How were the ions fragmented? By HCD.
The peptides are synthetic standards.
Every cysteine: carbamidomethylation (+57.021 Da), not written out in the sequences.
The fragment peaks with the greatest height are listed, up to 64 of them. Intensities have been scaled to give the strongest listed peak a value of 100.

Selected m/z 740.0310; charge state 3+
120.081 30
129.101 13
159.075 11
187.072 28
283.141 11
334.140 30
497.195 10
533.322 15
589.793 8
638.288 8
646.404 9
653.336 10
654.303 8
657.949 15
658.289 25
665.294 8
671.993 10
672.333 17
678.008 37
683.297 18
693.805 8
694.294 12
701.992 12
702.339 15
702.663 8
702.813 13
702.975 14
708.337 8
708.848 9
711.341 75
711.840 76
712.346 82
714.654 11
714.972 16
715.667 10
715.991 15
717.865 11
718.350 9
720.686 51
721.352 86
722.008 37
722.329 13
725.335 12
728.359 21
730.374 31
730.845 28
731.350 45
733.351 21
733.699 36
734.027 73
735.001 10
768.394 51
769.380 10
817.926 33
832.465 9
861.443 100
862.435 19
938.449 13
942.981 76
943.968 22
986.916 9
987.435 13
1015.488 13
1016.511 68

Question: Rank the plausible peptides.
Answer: GEFYSVTESKEEDALLTTAK
Confidence: firm, 99%

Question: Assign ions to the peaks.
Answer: imm F = 120.081 | y1-H2O = 129.101 | a2 = 159.075 | b2 = 187.072 | b3 = 334.140 | b4 = 497.195 | y5 = 533.322 | y6 = 646.404 | y12++ = 653.336 | b6-H2O = 665.294 | y18+++ = 678.008 | b6 = 683.297 | b12++ = 693.805 | y13++ = 717.865 | p-H2O+++ = 734.027 | y14++ = 768.394 | y15++ = 817.926 | y8 = 832.465 | y16++ = 861.443 | y17++ = 942.981 | y18++ = 1016.511